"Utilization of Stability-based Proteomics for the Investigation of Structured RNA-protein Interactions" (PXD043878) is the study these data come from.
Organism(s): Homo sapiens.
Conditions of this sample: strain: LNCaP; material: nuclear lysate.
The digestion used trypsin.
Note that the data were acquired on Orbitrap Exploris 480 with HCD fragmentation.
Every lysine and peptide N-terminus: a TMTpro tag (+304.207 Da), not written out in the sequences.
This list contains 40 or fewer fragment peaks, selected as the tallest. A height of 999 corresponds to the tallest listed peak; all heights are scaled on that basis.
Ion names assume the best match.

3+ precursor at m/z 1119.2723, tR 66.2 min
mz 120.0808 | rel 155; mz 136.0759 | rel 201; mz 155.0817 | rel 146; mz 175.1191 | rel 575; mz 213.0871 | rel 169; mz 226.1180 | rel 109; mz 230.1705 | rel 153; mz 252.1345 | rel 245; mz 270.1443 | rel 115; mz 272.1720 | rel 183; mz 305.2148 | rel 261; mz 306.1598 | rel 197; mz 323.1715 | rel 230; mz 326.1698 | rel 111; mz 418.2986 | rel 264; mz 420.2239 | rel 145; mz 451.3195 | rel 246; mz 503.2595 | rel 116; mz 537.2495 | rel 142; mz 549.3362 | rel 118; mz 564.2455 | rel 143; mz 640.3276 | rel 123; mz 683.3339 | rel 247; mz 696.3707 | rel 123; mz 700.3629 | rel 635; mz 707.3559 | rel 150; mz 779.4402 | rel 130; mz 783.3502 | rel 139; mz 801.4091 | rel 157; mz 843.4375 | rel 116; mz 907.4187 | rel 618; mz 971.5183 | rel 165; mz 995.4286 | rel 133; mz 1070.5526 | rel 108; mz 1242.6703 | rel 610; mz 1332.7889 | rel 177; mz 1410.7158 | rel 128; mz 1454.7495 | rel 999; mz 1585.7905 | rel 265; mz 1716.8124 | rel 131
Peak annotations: {"175.1191": "y1 +R", "1332.7889": "y9", "418.2986": "b1 +I", "549.3362": "b2 +M", "696.3707": "b3 +M(ox)", "843.4375": "b4 +F", "1070.5526": "b7 +IGG", "779.4402": "b4-CH4SO", "120.0808": "immonium F", "305.2148": "whole tag"}
Proposed peptides:
1. IMM(ox)FIGGPATQGPGM(ox)VVGDELKTPIR | good
Modified residues: oxidation on M3 and oxidation on M15
Mass error: -1.4 ppm
Share of listed intensity explained: 22%
Source protein: Protein transport protein Sec23A (SEC23A, Q15436)
Protein positions: 286-311
Organism: Homo sapiens